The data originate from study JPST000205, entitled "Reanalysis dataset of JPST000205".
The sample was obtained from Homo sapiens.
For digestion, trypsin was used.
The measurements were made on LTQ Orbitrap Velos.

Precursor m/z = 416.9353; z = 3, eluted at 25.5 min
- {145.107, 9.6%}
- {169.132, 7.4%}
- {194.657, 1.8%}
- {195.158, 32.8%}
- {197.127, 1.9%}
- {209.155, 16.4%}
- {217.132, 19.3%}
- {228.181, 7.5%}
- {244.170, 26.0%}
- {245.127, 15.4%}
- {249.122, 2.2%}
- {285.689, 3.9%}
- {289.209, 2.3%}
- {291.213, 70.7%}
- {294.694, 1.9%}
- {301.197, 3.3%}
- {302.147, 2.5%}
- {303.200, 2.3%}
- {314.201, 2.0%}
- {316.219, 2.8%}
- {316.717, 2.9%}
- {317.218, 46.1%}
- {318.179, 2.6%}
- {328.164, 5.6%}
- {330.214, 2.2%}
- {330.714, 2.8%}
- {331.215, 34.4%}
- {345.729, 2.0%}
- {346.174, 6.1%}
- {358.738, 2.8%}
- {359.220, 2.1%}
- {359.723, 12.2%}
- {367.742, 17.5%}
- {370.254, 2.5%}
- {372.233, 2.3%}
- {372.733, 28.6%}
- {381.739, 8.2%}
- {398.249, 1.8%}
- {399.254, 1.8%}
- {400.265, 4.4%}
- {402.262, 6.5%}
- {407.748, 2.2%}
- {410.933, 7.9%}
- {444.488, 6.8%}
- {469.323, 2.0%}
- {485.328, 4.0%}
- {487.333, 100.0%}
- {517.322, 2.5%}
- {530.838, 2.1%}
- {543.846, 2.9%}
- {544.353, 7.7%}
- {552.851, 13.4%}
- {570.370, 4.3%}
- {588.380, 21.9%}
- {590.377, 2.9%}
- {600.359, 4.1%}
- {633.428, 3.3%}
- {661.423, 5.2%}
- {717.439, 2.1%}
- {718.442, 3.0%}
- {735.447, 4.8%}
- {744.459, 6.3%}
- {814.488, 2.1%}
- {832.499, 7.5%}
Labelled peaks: 291.21 y1 +K[iTRAQ4plex], 487.33 y3 +PV, 244.17 y3²⁺, 588.38 y4 +T, 294.69 y4²⁺, 735.45 y5 +F, 832.50 y6 +P, 209.16 b1²⁺ +[iTRAQ4plex]-K[iTRAQ4plex], 661.42 b3 +PF, 331.22 b3²⁺, 381.74 b4²⁺ +T, 469.32 y3-H2O, 570.37 y4-H2O, 285.69 y4-H2O²⁺, 717.44 y5-H2O, 359.22 y5-H2O²⁺, 814.49 y6-H2O, 407.75 y6-H2O²⁺, 744.46 b4-H2O, 372.73 b4-H2O²⁺, 633.43 a3, 410.93 p-H2O³⁺, 169.13 int(PV-CO), 197.13 int(PV), 217.13 int(PF-CO), 245.13 int(PF), 249.12 int(FT), 328.16 int(PFT-H2O), 346.17 int(PFT), 145.11 tag ion
Interpretation: [iTRAQ4plex]-K[iTRAQ4plex]PFTPVK[iTRAQ4plex] [strong]
Mass error: -10.1 ppm | Explained intensity: 66% | Backbone bonds with an ion: 5 of 6 | Neutral mass: 1247.784 Da